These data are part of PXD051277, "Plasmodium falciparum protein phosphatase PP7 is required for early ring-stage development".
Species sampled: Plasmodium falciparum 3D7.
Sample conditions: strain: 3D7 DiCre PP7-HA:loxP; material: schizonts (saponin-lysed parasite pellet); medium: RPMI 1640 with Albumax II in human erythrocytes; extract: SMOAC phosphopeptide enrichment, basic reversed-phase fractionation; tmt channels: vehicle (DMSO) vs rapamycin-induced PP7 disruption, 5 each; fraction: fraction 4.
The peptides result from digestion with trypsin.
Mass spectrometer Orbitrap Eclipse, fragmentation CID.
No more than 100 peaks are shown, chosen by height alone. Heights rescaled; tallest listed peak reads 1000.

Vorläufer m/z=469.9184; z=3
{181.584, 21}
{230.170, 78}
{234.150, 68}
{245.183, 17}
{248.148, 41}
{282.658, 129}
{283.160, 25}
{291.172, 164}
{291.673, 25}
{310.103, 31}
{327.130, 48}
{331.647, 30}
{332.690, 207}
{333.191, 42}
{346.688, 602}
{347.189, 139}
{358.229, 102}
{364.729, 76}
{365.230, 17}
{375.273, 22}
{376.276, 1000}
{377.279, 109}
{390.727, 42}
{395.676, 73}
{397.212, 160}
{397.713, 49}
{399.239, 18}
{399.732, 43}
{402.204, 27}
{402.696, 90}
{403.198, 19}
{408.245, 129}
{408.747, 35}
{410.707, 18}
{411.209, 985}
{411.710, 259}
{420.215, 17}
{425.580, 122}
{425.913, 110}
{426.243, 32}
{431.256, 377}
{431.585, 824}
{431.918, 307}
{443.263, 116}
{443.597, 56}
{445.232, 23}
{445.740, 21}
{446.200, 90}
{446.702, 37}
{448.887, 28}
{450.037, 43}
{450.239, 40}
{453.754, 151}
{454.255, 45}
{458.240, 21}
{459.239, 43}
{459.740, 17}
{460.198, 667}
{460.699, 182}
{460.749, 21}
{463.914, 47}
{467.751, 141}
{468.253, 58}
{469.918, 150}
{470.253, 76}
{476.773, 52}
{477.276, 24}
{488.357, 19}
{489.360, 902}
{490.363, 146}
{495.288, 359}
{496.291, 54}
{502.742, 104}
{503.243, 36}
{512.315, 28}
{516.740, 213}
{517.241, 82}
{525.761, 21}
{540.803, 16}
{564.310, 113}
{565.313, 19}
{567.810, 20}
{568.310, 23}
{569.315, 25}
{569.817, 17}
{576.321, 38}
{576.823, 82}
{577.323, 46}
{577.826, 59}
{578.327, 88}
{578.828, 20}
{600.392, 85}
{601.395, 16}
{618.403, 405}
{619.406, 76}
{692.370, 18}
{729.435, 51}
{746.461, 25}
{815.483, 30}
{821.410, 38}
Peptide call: [TMT6plex]-QHS[Phospho]QEIK[TMT6plex] 0.99
PTMs: a TMT 6/10/11-plex tag on the N-terminus, phosphorylation on S3 and a TMT 6/10/11-plex tag on K7; Intensity explained: 65%; Backbone bonds with an ion: 6 of 6; Protein's organism: Plasmodium falciparum
Fragment assignments: y1 (376.28) | y2 (489.36) | y2²⁺ (245.18) | y3 (618.40) | y4 (746.46) | y6²⁺ (525.76) | b1 (358.23) | b2 (495.29) | b2²⁺ (248.15) | b3²⁺ (331.65) | b4²⁺ (395.68) | b5²⁺ (460.20) | b6²⁺ (516.74) | y3-H2O (600.39) | y4-NH3 (729.44) | y4-H2O²⁺ (364.73) | y5-H3PO4 (815.48) | y5-H3PO4²⁺ (408.25) | y6-H3PO4²⁺ (476.77) | b3-H3PO4 (564.31) | b3-H3PO4²⁺ (282.66) | b4-H3PO4 (692.37) | b4-H3PO4²⁺ (346.69) | b5-H3PO4 (821.41) | b5-H3PO4²⁺ (411.21) | b6-H3PO4²⁺ (467.75) | parent-H2O³⁺ (463.91) | parent³⁺ (469.92) | intact tag (230.17) | b3-H3PO4²⁺+i (283.16) | b4-H3PO4²⁺+i (347.19) | y4-H2O²⁺+i (365.23) | y1+i (377.28) | y5-H3PO4²⁺+i (408.75) | b5-H3PO4²⁺+i (411.71) | b5²⁺+i (460.70) | b6-H3PO4²⁺+i (468.25) | parent³⁺+i (470.25) | y6-H3PO4²⁺+i (477.28) | y2+i (490.36) | b2+i (496.29) | b6²⁺+i (517.24) | b3-H3PO4+i (565.31) | y3-H2O+i (601.40) | y3+i (619.41)